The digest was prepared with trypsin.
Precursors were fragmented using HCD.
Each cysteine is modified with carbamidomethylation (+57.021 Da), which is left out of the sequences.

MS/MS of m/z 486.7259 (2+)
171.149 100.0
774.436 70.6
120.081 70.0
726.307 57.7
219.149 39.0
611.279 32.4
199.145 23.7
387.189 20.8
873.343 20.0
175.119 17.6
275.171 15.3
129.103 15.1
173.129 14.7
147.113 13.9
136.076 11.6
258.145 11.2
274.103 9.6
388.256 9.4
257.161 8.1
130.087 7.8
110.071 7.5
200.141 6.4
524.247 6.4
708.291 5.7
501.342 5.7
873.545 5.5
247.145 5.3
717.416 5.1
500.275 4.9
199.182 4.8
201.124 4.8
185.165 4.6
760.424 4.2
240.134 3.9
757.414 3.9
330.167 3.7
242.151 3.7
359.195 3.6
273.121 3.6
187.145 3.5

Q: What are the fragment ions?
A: imm F at 120.08, y1 at 175.12, a2 at 219.15, b2 at 247.15, y2-NH3 at 273.12, y4 at 524.25, y5 at 611.28, y6-H2O at 708.29, y6 at 726.31

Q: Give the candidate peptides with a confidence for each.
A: VFDSSFDR 99%
Looks chimeric with: VVGSELIQK [z=2] - y1 at 147.11, b2 at 199.15, y2 at 275.17, y3 at 388.26, y4 at 501.34, y6 at 717.42, y7 at 774.44